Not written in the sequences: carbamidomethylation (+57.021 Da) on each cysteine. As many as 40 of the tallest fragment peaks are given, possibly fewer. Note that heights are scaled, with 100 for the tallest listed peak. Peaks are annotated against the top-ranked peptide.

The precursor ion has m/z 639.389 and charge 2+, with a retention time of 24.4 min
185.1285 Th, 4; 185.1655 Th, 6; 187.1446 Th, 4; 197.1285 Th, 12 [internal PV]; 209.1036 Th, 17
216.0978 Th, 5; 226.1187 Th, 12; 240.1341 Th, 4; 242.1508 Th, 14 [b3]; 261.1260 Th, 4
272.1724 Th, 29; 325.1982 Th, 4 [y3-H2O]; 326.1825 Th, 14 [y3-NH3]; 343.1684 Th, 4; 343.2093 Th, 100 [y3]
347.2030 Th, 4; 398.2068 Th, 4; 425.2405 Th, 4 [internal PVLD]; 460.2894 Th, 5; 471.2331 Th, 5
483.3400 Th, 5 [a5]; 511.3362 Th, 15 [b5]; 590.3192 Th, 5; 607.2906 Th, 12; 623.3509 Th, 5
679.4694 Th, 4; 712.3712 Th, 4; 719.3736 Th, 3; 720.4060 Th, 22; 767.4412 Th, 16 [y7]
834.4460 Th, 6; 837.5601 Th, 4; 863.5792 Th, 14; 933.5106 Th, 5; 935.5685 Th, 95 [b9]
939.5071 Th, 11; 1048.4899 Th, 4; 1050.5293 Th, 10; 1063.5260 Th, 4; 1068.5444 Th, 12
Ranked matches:
#1 AGIIRPVLDPAR [fairly high, 90%]
Modifications: none
Calculated monoisotopic mass: 1276.7616 Da
Matched intensity: 55%
Bond coverage: 3 of 11
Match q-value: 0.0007

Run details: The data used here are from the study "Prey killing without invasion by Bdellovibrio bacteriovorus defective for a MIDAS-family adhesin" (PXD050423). Sample conditions: organism: Escherichia coli prey with Bdellovibrio bacteriovorus predator; strain: B. bacteriovorus HD100 Δbd0875 on E. coli S17-1; material: empty bdelloplasts enriched by Percoll gradient; genotype: predator deletion of bd0875 (MIDAS adhesin). Proteolytic enzyme: trypsin. Fragment spectra were generated by HCD and measured on Q Exactive.